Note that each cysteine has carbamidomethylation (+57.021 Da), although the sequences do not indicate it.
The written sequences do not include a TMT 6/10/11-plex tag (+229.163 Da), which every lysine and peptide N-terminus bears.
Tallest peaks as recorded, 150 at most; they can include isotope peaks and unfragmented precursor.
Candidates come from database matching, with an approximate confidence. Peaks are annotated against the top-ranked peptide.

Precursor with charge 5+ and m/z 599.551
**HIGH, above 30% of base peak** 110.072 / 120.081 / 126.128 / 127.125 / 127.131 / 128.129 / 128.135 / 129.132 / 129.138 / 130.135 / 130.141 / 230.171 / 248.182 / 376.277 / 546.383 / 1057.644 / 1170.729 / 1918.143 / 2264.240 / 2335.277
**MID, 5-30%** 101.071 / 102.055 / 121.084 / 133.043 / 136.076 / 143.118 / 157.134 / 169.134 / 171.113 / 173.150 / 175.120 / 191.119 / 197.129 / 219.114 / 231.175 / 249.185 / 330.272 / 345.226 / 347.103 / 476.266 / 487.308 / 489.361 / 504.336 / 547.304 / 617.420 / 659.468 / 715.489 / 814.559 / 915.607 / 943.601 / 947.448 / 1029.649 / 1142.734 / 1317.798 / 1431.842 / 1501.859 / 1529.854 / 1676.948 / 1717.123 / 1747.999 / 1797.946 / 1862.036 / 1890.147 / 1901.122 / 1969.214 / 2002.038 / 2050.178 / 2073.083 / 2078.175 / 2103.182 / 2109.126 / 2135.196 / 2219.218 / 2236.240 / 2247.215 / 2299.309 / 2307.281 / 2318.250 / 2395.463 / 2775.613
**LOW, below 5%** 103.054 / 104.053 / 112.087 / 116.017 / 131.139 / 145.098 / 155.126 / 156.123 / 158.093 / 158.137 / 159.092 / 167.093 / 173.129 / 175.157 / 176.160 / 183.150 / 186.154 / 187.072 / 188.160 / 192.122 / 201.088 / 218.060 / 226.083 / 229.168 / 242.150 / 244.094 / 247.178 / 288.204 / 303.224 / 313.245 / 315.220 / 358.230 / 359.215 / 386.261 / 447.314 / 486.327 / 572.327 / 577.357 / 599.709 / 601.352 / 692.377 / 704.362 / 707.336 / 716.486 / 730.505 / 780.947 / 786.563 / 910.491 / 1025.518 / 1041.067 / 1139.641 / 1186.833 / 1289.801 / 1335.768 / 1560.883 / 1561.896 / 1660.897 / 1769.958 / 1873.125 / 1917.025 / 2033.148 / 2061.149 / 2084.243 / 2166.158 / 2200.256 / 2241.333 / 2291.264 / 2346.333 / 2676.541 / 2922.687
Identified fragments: 376.277 y1 +K; 489.361 y2 +L; 546.383 y3 +G; 659.468 y4 +L; 730.505 y5 +A; 1676.948 y11; 358.230 b1 +Q; 715.489 b2 +K; 814.559 b3 +V; 943.601 b4 +E; 1057.644 b5 +N; 1170.729 b6 +L; 1317.798 b7 +F; 1431.842 b8 +N; 1560.883 b9 +E; 780.947 b9++; 1918.143 b10 +K; 2078.175 b11 +C; 2135.196 b12 +G; 2264.240 b13 +E; 2335.277 b14 +A; 2033.148 y14-H2O; 577.357 b6-NH3++; 1901.122 b10-NH3; 2061.149 b11-NH3; 2247.215 b13-NH3; 2318.250 b14-NH3; 786.563 a3; 915.607 a4; 1029.649 a5; 1142.734 a6; 1289.801 a7; 1890.147 a10; 2050.178 a11; 2236.240 a13; 2307.281 a14; 143.118 internal-LG-CO; 171.113 internal-LG; 187.072 internal-GE; 201.088 internal-EA; 218.060 internal-CG; 226.083 internal-EN-H2O; 242.150 internal-ALG; 244.094 internal-EN; 347.103 internal-CGE; 487.308 internal-EK; 601.352 internal-NEK; 704.362 internal-EKCG; 101.071 immonium Q; 102.055 immonium E; 120.081 immonium F; 133.043 immonium C(cam); 230.171 intact tag; 126.128 reporter; 127.125 reporter; 127.131 reporter; 128.129 reporter; 128.135 reporter; 129.132 reporter; 129.138 reporter; 130.135 reporter; 130.141 reporter; 131.139 reporter; 121.084 immonium F isotope; 231.175 intact tag isotope; 716.486 b2 isotope; 1561.896 b9 isotope
ID: QKVENLFNEKCGEALGLK
Conf.: 99%
Mods: only the fixed ones
Elemental formula: C122[13C]16H229N29[15N]4O37S
Share of listed intensity explained: 75%
Backbone bonds with an ion: 17 of 17
From protein: General transcription factor II-I (GTF2I, P78347)
Protein positions: 735-752
Protein's organism: Homo sapiens
Order not fixed by the main ion series: none

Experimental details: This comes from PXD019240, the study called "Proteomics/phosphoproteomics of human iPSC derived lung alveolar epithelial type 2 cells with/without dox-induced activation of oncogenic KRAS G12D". The biological source of the sample is Homo sapiens. Sample details: strain: iPSC line with NKX2-1 GFP and SFTPC tdTomato reporters; material: iPSC-derived alveolar epithelial type 2 cells; genotype: doxycycline-inducible KRAS G12D in AAVS1; extract: whole proteome; tmt mix: doxycycline vs vehicle. The peptides come from proteins digested with trypsin. The instrument in this experiment was Q Exactive HF-X. Processing: isotope clusters collapsed and converted to charge 1; other peaks left as measured.